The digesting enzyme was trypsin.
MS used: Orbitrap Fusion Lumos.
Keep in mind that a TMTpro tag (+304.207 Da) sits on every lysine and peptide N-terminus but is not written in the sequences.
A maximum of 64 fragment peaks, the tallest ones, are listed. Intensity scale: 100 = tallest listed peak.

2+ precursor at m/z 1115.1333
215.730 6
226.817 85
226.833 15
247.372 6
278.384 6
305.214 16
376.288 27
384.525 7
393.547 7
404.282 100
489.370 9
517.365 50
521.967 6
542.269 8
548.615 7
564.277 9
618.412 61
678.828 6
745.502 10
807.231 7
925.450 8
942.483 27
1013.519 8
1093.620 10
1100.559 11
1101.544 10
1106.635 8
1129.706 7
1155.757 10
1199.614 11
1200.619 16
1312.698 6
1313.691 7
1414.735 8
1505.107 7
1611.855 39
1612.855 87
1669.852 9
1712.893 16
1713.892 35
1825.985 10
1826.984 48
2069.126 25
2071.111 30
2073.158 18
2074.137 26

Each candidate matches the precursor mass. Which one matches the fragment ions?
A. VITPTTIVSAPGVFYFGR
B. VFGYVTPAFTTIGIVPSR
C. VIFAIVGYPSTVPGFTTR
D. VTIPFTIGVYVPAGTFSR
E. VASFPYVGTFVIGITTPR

Pick A, VITPTTIVSAPGVFYFGR. The matched b and y ions number 13 for A, 2 for B, 4 for C, 4 for D and 2 for E.

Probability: 99%
Annotation: 305.214: tag ion, 376.288: a1, 404.282: b1, 489.370: a2, 517.365: b2, 542.269: y4, 564.277: int(PGVFY), 618.412: b3, 925.450: y8-17, 942.483: y8, 1013.519: y9, 1100.559: y10, 1129.706: b8, 1199.614: y11, 1312.698: y12, 1313.691: y12 M+1, 1611.855: y15, 1712.893: y16, 1825.985: y17